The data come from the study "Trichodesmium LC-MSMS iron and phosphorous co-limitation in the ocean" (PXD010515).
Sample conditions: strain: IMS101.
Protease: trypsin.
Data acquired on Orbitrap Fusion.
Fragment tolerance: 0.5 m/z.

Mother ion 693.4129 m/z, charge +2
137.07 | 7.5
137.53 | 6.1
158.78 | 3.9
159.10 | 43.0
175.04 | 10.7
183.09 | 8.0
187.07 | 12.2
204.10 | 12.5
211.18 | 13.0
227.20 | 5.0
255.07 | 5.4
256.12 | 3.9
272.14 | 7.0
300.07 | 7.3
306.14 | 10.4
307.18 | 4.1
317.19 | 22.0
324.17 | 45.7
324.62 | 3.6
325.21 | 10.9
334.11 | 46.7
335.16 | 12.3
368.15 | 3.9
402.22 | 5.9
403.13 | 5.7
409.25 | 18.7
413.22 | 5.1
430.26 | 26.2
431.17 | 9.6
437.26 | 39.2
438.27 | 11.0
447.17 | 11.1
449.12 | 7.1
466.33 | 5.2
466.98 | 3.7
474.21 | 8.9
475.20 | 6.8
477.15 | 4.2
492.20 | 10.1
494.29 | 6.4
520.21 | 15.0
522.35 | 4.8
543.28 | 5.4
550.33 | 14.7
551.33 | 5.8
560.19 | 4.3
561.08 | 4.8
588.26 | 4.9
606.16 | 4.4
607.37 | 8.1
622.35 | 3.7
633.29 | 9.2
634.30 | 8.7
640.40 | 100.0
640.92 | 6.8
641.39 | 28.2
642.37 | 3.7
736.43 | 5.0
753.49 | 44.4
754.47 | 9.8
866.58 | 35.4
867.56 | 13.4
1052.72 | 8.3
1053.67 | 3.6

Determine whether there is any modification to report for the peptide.
No, there is none to report.

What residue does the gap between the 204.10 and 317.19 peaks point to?
The difference is 113.09, which corresponds to leucine or isoleucine (L/I), residue mass 113.08.

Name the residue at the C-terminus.
That is lysine (K).

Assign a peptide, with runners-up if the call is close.
ADFWLIPILLGK - confident, 99%

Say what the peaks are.
640.40: y6, 334.11: b3, 753.49: y7, 159.10: imm(W), 866.58: y8, 430.26: y4, 317.19: y3, 520.21: b4, 867.56: y8 isotope, 204.10: y2, 187.07: b2, 306.14: a3, 492.20: a4, 754.47: y7 isotope, 431.17: y4 isotope, 633.29: b5, 1052.72: y9, 543.28: y5, 413.22: y4-NH3, 736.43: y7-NH3, 1053.67: y9 isotope

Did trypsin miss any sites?
Zero missed sites.

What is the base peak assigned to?
The peak at m/z 640.40 belongs to y6, i.e. the last 6 residues (PILLGK), charge 1+.

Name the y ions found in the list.
y2, y3, y4, y5, y6, y7, y8 and y9.